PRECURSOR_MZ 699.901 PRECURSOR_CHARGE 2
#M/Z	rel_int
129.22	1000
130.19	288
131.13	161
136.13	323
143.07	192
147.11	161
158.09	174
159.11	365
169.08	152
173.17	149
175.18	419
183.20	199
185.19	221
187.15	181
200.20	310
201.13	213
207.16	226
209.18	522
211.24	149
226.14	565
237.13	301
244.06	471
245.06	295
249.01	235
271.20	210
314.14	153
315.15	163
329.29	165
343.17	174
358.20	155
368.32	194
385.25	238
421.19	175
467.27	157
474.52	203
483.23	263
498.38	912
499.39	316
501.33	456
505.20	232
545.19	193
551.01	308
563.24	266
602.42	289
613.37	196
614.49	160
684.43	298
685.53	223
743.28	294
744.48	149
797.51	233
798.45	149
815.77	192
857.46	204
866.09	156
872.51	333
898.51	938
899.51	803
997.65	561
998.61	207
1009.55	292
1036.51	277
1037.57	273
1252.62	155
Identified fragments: 175.18 = y1 +R, 498.38 = y4 +LPL, 613.37 = y5 +D, 684.43 = y6 +A, 797.51 = y7 +L, 898.51 = y8 +T, 997.65 = y9 +V, 159.11 = b2 +SA, 501.33 = b5 +DKV, 602.42 = b6 +T, 358.20 = b7^2 +L, 158.09 = y1-NH3, 271.20 = y2-NH3, 368.32 = y3-NH3, 483.23 = b5-H2O, 385.25 = y3 or b4-NH3, 499.39 = y4 isotope, 798.45 = y7 isotope, 998.61 = y9 isotope
Best match: SADKVTLADLPLR (confidence 99%)
Modified residues: none | Molecular formula: C61H107N17O20 | Calculated monoisotopic mass: 1397.7878 Da | Intensity explained: 35% | Cleavages seen: 8 of 12 | From protein: Histidinol-phosphate aminotransferase (hisC, A0QX82) | Protein positions: 2-14 | Taxon: Mycolicibacterium smegmatis | Neutral mass: 1397.787 Da | Order taken from the database: S1-A2, D3-K4, L10-L12

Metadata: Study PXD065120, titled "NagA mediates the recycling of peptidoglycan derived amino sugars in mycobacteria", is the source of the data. The sample material stems from Mycolicibacterium smegmatis. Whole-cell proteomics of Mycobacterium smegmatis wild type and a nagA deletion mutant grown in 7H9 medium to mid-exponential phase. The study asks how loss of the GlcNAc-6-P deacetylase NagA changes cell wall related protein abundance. Conditions of this sample: material: whole cells; medium: Middlebrook 7H9; time: mid-exponential phase (OD600 0.8); genotype: wild type. Protein digestion was performed with trypsin. Instrument for these spectra: Orbitrap Fusion. Fragment tolerance: 0.5 m/z.